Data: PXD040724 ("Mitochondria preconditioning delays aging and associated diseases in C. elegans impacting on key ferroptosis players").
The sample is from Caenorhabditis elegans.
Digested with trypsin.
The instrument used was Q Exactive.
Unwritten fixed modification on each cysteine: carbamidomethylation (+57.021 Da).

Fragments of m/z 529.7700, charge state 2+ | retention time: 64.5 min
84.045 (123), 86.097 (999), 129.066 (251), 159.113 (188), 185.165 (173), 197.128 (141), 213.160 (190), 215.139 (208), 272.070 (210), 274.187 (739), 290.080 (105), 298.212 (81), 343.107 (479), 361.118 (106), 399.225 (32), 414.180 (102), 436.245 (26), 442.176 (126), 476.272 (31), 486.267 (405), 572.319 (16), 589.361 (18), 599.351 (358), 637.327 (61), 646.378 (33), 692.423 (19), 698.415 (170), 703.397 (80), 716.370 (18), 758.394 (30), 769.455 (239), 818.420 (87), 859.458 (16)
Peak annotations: E-H2O immonium = 84.045, L/I immonium = 86.097, int VL-CO = 185.165, int VL = 213.160, b_2-H2O = 272.070, y_2 = 274.187, b_2 = 290.080, b_3-H2O = 343.107, b_3 = 361.118, b_4-H2O = 442.176, y_4 = 486.267, y_5 = 599.351, y_6 = 698.415, y_7 = 769.455
Candidate peptides:
1) ECAVLPDVR (confidence 0.99)
Mods: only the fixed ones; Formula: C44H75N13O15S; Monoisotopic mass: 1057.5226 Da; Precursor mass error: +2.7 ppm; Cleavages seen: 5 of 8; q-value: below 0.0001